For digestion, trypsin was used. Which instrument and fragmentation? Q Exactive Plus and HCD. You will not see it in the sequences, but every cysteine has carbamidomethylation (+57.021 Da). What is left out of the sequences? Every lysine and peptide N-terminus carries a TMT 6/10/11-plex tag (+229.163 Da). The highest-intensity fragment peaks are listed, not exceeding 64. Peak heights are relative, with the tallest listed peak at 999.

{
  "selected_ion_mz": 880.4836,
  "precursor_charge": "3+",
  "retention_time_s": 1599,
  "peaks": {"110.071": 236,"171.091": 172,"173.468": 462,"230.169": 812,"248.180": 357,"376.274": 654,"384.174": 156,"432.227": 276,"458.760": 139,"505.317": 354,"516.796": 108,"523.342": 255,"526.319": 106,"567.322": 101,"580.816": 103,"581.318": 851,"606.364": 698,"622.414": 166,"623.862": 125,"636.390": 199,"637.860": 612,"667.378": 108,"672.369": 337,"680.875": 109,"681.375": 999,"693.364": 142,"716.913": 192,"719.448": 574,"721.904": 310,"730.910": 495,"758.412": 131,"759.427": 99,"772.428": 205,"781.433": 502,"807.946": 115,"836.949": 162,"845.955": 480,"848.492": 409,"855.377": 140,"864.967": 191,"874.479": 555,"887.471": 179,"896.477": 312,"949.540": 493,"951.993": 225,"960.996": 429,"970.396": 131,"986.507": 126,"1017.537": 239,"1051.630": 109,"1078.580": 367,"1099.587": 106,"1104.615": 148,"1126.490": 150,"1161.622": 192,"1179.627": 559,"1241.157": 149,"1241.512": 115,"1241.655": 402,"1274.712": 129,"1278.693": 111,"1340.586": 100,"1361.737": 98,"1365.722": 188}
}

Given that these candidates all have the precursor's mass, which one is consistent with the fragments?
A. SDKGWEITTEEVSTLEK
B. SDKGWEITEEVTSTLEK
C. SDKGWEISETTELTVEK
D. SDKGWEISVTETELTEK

Candidate D. b and y ions matched: 12 for A, 12 for B, 13 for C and 25 for D.

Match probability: 99%
Assignments:
230.169 whole tag
376.274 y1
432.227 b2
505.317 y2
516.796 b5²⁺
581.318 b6²⁺
606.364 y3
637.860 b7²⁺
672.369 b8-H2O²⁺
681.375 b8²⁺
719.448 y4
721.904 b9-H2O²⁺
730.910 b9²⁺
772.428 b10-H2O²⁺
781.433 b10²⁺
836.949 b11-H2O²⁺
845.955 b11²⁺
848.492 y5
874.479 p-H2O³⁺
887.471 b12-H2O²⁺
896.477 b12²⁺
949.540 y6
951.993 b13-H2O²⁺
960.996 b13²⁺
1017.537 b14²⁺
1078.580 y7
1104.615 y15²⁺
1161.622 b6
1179.627 y8
1274.712 b7
1278.693 y9
1361.737 b8
1365.722 y10